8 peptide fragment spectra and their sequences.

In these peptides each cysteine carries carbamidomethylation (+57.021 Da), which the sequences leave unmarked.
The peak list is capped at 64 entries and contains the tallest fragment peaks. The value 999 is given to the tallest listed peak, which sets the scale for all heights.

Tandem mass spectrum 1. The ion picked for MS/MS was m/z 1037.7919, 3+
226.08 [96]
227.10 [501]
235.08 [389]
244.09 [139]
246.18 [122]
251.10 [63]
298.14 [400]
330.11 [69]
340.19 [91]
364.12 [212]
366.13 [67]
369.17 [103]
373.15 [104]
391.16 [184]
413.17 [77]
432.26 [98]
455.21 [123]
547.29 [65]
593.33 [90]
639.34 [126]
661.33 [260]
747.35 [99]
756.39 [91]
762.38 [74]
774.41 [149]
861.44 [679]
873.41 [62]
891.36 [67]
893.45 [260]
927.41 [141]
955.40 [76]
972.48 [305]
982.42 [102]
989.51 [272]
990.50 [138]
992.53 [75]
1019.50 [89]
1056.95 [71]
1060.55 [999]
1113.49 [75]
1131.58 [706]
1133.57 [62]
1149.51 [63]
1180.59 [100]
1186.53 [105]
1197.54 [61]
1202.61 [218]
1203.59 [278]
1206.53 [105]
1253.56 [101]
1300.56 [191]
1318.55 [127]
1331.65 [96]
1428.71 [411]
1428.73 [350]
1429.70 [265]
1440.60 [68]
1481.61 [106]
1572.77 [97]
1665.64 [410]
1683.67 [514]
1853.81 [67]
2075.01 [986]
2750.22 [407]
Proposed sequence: ENFLCESHSVDYSDPEAAAQSINDWVK
Chance of being right: 99%
What each peak is: b2-H2O+ at 226.08; PE internal at 227.10; b2+ at 244.09; y2+ at 246.18; YS internal at 251.10; PEA internal at 298.14; b3-H2O+ at 373.15; b3+ at 391.16; DPEA internal at 413.17; y3+ at 432.26; y4+ at 547.29; y5+ at 661.33; y6-H2O+ at 756.39; y6+ at 774.41; y7+ at 861.44; y8-NH3+ at 972.48; y8+ at 989.51; y9+ at 1060.55; y10+ at 1131.58; y11+ at 1202.61; b11+ at 1318.55; y12+ at 1331.65; y13+ at 1428.71; b12+ at 1481.61; b14-H2O+ at 1665.64; b14+ at 1683.67

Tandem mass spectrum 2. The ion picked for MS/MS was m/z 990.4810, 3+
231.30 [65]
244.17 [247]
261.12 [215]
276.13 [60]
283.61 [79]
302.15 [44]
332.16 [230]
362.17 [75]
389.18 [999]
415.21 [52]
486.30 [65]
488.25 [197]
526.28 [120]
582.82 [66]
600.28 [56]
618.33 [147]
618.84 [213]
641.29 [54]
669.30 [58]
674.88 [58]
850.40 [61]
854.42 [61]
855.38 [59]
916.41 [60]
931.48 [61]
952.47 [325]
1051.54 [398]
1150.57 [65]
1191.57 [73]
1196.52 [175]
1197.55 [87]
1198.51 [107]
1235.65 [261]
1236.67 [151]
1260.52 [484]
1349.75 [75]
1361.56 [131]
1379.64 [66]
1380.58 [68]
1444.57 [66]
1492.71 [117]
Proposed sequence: ALSSHLEDVVLALLM(ox)TPSEYDAFEM(ox)R
Chance of being right: 90%
What each peak is: a3+ at 244.17; LM(ox)T internal at 362.17; b10++ at 526.28; b11++ at 582.82; b12++ at 618.33; y5+ at 669.30; b13++ at 674.88; b9+ at 952.47; b10+ at 1051.54; y10-CH4SO+ at 1196.52; b12+ at 1235.65; y10+ at 1260.52; y11+ at 1361.56

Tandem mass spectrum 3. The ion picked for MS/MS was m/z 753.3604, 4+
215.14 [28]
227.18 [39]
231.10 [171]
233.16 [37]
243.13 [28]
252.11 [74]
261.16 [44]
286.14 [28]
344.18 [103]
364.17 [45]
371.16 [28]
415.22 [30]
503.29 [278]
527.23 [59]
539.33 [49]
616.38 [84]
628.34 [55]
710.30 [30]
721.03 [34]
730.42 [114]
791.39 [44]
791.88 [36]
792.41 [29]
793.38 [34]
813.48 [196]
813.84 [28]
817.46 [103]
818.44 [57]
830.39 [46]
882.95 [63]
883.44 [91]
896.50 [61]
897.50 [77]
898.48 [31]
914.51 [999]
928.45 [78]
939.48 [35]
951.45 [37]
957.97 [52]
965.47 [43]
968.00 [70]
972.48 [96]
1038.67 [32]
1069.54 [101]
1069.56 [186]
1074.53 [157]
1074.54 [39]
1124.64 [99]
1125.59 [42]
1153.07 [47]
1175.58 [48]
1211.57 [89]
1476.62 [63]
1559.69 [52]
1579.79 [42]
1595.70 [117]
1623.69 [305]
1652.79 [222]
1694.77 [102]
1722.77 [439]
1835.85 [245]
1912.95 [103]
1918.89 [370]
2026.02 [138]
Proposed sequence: HNHGFM(ox)WNEHLGFVLTCPSNLGTGLR
Chance of being right: 90%
What each peak is: LT internal at 215.14; b2+ at 252.11; b3-H2O+ at 371.16; y5+ at 503.29; y6+ at 616.38; b11++ at 710.30; y7+ at 730.42; y8+ at 817.46; y9-H2O+ at 896.50; y9+ at 914.51; y10+ at 1074.54; y11+ at 1175.58; b12+ at 1476.62; b13-CH4SO+ at 1559.69; a13+ at 1595.70; b13+ at 1623.69; a14+ at 1694.77; b14+ at 1722.77; b15+ at 1835.85; b16-H2O+ at 1918.89

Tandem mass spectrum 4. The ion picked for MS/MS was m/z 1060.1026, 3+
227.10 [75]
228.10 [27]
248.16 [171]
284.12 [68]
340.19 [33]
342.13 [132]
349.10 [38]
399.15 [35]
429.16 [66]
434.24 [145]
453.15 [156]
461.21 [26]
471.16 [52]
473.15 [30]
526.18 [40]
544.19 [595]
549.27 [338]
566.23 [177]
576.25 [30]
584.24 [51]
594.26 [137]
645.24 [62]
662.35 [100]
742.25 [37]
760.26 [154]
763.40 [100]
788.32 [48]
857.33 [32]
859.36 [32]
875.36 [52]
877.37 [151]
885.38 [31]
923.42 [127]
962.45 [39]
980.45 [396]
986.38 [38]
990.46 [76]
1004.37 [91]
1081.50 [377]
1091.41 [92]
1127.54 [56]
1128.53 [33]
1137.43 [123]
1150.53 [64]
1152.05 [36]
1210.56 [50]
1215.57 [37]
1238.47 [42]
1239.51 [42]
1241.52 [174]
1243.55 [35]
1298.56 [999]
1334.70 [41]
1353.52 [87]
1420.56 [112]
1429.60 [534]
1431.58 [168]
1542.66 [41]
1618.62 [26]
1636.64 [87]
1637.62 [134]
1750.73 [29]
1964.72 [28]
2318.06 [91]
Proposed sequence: SEPDESDPFSFDGPEIMGCTGCTIDWTK
Chance of being right: 99%
What each peak is: EP internal at 227.10; y2+ at 248.16; GPE internal at 284.12; PEI internal at 340.19; EPD internal at 342.13; MGC internal at 349.10; DGPE internal at 399.15; b4+ at 429.16; y3+ at 434.24; PDESD internal at 544.19; y4+ at 549.27; PFSFD internal at 594.26; b6+ at 645.24; y5+ at 662.35; b7-H2O+ at 742.25; b7+ at 760.26; y6+ at 763.40; b8+ at 857.33; y7+ at 923.42; y8-H2O+ at 962.45; y8+ at 980.45; b9-H2O+ at 986.38; b9+ at 1004.37; y9+ at 1081.50; b10+ at 1091.41; y10+ at 1241.52; y11+ at 1298.56; b12+ at 1353.52; y12+ at 1429.60; y13+ at 1542.66; b15-H2O+ at 1618.62; b15+ at 1636.64

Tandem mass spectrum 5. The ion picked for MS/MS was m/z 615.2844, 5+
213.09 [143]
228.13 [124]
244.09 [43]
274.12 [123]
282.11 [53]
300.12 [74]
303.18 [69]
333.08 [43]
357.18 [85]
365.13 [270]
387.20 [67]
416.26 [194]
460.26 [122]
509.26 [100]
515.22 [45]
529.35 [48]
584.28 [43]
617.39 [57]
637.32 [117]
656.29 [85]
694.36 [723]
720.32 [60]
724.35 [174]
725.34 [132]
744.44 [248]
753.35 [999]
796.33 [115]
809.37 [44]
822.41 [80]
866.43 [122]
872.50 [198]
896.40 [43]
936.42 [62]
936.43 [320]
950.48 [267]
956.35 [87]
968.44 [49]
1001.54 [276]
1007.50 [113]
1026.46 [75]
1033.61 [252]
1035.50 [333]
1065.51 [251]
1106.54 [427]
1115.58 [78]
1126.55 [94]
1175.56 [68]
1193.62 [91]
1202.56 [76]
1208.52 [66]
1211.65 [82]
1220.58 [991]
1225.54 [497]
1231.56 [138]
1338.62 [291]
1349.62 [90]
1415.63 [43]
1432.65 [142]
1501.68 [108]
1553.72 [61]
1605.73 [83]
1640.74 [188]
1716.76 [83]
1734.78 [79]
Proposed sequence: RQSHQSPDVANPDSSQLCDGAQPHGIDR
Chance of being right: 99%
What each peak is: PD internal at 213.09; DGA internal at 244.09; LC internal at 274.12; SPD-H2O internal at 282.11; SPD internal at 300.12; CDG internal at 333.08; y4+ at 460.26; b4+ at 509.26; b5+ at 637.32; y18+++ at 656.29; y6+ at 694.36; b6+ at 724.35; b8+ at 936.43; y9+ at 950.48; a9+ at 1007.50; b9+ at 1035.50; y10+ at 1065.51; b10+ at 1106.54; b11-H2O+ at 1202.56; y11-NH3+ at 1208.52; b11+ at 1220.58; y11+ at 1225.54; y12+ at 1338.62; b13-NH3+ at 1415.63; b13+ at 1432.65; b14-H2O+ at 1501.68; y14+ at 1553.72; y15+ at 1640.74; b16-H2O+ at 1716.76; b16+ at 1734.78

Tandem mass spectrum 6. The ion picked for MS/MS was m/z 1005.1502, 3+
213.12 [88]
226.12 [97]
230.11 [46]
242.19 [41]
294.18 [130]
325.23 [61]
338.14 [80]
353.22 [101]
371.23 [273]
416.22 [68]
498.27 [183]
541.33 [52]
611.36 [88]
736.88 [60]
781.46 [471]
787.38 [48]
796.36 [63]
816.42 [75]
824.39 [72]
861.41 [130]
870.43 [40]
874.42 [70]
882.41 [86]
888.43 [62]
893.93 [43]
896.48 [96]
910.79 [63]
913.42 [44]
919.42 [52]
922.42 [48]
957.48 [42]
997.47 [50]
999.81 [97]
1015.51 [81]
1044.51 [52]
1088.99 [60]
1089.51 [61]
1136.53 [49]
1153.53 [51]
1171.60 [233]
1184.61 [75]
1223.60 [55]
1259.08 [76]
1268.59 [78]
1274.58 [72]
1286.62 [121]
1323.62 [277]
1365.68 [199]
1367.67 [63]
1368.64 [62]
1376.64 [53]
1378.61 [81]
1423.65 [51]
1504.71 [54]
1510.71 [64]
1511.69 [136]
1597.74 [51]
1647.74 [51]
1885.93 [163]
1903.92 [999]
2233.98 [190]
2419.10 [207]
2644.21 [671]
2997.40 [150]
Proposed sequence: KIEPELQDDAEVHSHDSSTNGLIGFFK
Chance of being right: 90%
What each peak is: b2+ at 242.19; y2+ at 294.18; b3-H2O+ at 353.22; b3+ at 371.23; y4+ at 498.27; y5+ at 611.36; y7+ at 781.46; b14-H2O++ at 787.38; b16-H2O++ at 913.42; b16++ at 922.42; b11+ at 1268.59; b12+ at 1367.67; b13+ at 1504.71

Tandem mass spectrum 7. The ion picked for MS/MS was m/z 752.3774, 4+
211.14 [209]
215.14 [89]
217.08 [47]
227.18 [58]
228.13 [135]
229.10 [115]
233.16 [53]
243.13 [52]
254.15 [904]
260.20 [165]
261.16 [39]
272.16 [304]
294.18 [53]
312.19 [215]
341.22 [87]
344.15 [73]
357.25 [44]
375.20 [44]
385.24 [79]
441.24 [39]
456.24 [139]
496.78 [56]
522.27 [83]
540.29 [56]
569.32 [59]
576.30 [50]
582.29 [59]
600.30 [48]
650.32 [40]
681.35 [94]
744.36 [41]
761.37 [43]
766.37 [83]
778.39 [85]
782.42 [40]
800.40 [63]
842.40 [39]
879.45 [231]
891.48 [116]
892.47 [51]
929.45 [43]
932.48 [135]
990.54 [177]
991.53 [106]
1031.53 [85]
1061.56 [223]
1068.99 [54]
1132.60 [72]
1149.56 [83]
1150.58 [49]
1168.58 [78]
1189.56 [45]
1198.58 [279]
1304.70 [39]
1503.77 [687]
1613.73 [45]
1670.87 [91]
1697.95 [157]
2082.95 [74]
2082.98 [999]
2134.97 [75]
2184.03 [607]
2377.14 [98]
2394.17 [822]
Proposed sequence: GTLLPMPITPELMHCFHVNEINSDLK
Chance of being right: 90%
What each peak is: LP internal at 211.14; TL internal at 215.14; LL internal at 227.18; IN internal at 228.13; PM internal at 229.10; EL internal at 243.13; b3-H2O+ at 254.15; y2+ at 260.20; b3+ at 272.16; PIT-H2O internal at 294.18; PIT internal at 312.19; a4+ at 357.25; b4+ at 385.24; VNEI internal at 456.24; PMPIT internal at 540.29; y5+ at 576.30; y19+++ at 766.37; y7-H2O+ at 800.40; y21+++ at 842.40; y8+ at 932.48; y9+ at 1031.53; b11-H2O+ at 1132.60; y10-H2O+ at 1150.58; y10+ at 1168.58; y17+ at 2082.98; y18+ at 2184.03; y20-NH3+ at 2377.14; y20+ at 2394.17

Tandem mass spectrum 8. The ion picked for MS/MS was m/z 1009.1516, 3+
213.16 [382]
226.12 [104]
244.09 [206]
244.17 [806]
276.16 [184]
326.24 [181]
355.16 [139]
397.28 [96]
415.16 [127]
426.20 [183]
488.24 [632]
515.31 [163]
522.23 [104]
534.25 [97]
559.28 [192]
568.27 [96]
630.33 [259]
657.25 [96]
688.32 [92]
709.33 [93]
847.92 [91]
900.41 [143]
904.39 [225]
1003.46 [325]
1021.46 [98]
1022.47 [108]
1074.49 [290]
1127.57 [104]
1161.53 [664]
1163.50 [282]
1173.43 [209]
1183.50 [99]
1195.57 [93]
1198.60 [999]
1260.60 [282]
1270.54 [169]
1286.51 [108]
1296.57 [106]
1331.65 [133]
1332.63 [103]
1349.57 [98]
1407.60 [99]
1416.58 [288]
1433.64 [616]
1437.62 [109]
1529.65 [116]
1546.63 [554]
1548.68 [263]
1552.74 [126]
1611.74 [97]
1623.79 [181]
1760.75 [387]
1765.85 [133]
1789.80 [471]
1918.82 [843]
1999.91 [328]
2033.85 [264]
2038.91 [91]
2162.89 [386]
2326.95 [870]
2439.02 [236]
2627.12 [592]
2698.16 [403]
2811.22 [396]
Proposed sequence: KAETPVTEAEAAPQEAAAVSAVESEAPDEK
Chance of being right: 90%
What each peak is: y2+ at 276.16; PQE internal at 355.16; APQE internal at 426.20; y4+ at 488.24; y5+ at 559.28; PQEAAA internal at 568.27; y6+ at 688.32; b17++ at 847.92; y8+ at 904.39; y9+ at 1003.46; y10+ at 1074.49; b11+ at 1127.57; y11+ at 1161.53; b12+ at 1198.60; y12+ at 1260.60; y13+ at 1331.65; b15+ at 1552.74; b16+ at 1623.79; b18+ at 1765.85

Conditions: organism=Danio rerio. The protease here was trypsin. The measurements were made on Q Exactive HF. These are deconvoluted peaks, so an ion of higher charge, the precursor included, can appear at its 1+ m/z.